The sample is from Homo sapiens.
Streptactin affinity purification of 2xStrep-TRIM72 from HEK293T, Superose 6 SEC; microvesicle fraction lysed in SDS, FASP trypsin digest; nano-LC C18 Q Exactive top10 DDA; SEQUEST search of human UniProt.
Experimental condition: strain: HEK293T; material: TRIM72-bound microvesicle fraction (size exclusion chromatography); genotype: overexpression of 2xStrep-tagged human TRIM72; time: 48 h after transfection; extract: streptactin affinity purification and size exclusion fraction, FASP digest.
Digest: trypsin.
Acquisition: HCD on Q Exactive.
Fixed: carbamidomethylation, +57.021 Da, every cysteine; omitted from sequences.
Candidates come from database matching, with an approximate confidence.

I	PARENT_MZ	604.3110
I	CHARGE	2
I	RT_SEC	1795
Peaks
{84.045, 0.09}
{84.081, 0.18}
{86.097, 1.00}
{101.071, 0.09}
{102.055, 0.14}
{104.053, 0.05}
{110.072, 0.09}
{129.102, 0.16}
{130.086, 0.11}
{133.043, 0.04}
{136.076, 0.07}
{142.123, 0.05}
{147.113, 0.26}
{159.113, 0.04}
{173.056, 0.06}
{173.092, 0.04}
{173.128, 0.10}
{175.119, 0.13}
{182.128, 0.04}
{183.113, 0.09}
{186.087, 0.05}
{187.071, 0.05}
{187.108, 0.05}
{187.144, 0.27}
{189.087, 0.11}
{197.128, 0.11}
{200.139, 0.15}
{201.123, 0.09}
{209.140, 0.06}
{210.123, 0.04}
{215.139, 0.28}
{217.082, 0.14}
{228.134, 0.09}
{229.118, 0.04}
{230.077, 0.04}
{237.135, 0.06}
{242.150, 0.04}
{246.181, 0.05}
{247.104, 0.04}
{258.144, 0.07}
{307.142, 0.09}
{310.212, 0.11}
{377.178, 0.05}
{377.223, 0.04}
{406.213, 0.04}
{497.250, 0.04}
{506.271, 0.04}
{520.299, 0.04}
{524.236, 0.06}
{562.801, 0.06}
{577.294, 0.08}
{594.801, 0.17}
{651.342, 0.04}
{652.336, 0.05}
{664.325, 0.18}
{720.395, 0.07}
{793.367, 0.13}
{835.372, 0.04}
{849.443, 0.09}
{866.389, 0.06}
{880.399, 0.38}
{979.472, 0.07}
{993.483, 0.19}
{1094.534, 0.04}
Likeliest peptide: LTISESSISDR - confident
Modifications: none
Theoretical neutral mass: 1206.6092 Da
Bond coverage: 8 of 10
Protein: RING finger and SPRY domain-containing protein 1 (RSPRY1, Q96DX4)
Residues: 261-271
Observed mass: 1206.607 Da
Order taken from the database: S7-I8, S9-D10
Annotated peaks:
175.119  y1
377.178  y3
577.294  y5
664.325  y6
793.367  y7
880.399  y8
993.483  y9
497.250  y9++
1094.534  y10
215.139  b2
197.128  b2-H2O
310.212  b3-H2O
187.144  a2
173.128  int(IS-CO)
183.113  int(IS-H2O)
189.087  int(SE-CO)
201.123  int(IS)
217.082  int(SE)
84.045  imm E-H2O
86.097  imm L/I
102.055  imm E